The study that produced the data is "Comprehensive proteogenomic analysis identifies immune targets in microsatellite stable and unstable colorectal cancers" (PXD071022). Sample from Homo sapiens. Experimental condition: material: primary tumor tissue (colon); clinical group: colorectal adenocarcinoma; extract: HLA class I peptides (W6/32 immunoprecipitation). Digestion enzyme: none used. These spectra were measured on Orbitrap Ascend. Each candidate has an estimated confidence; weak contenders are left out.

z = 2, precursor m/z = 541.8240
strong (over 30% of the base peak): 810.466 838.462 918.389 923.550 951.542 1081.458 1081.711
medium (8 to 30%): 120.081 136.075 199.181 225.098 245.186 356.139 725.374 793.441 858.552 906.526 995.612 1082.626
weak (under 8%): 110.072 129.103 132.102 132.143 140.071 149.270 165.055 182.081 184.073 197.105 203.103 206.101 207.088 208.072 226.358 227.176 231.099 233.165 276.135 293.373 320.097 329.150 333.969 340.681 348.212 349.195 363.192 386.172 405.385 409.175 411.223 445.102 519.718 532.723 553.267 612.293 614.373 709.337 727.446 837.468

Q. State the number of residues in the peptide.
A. It contains 9 residues.

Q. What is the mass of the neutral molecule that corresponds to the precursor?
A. Multiplying (m/z − 1.00728) by 2 gives a neutral mass of 1081.633 Da.

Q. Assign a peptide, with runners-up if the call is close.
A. SHMKQLLLI
ID confidence: 0.99

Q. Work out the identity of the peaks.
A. 132.10 (y1) | 245.19 (y2) | 858.55 (y7) | 995.61 (y8) | 225.10 (b2) | 356.14 (b3) | 612.29 (b5) | 725.37 (b6) | 363.19 (b6²⁺) | 838.46 (b7) | 951.54 (b8) | 227.18 (y2-H2O) | 207.09 (b2-H2O) | 411.22 (b7-NH3²⁺) | 197.11 (a2) | 810.47 (a7) | 923.55 (a8) | 110.07 (immonium H)

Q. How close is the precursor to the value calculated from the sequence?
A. Using the theoretical m/z of 541.8232, one obtains an error of +1.5 ppm.

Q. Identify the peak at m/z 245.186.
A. The signal at m/z 245.186 corresponds to y2, namely the last 2 residues (LI), charge 1+.

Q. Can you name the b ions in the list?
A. b2, b3, b5, b6, b7 and b8.

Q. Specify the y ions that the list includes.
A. y1, y2, y7 and y8.